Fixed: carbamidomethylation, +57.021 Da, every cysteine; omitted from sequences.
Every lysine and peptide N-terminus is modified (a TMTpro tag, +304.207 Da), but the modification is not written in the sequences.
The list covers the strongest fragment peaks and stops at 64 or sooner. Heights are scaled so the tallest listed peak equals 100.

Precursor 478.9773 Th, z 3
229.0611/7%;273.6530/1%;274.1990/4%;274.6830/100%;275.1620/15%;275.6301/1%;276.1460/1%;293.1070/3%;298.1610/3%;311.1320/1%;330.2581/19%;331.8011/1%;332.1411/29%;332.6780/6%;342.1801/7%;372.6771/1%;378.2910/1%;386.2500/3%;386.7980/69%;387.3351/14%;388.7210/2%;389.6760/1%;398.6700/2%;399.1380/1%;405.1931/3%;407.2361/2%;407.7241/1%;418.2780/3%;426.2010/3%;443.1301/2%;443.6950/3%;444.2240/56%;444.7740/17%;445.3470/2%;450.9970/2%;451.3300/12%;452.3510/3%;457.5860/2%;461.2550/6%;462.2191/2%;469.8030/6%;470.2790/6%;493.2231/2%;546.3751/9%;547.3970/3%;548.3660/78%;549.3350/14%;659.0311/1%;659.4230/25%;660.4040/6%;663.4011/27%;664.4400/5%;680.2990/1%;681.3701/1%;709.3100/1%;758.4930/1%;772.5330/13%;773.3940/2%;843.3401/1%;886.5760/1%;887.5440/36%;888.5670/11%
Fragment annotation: 451.3300: y1 +K, 548.3660: y2 +P, 274.6830: y2^2, 663.4011: y3 +D, 546.3751: b2 +IQ, 659.4230: b3 +L, 772.5330: b4 +L, 887.5440: b5 +D, 758.4930: y4-H2O
Peptide call: IQLLDPK
Reliability: 99%
Close rivals: nothing close
PTMs: only the fixed ones; Molecular formula: C54[13C]14H117N11[15N]4O17; Theoretical neutral mass: 1433.9103 Da; Precursor error: -0.2 ppm; Bonds covered: 5 of 6; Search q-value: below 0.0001; Protein's organism: Streptomyces formicae; Order taken from the database: I1-Q2

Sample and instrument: Organism(s): Streptomyces formicae. Sample details: material: whole-cell biomass; medium: SFM agar; time: 5 days growth. Proteolysis: trypsin. The measurements used Orbitrap Eclipse as the mass spectrometer and CID for fragmentation.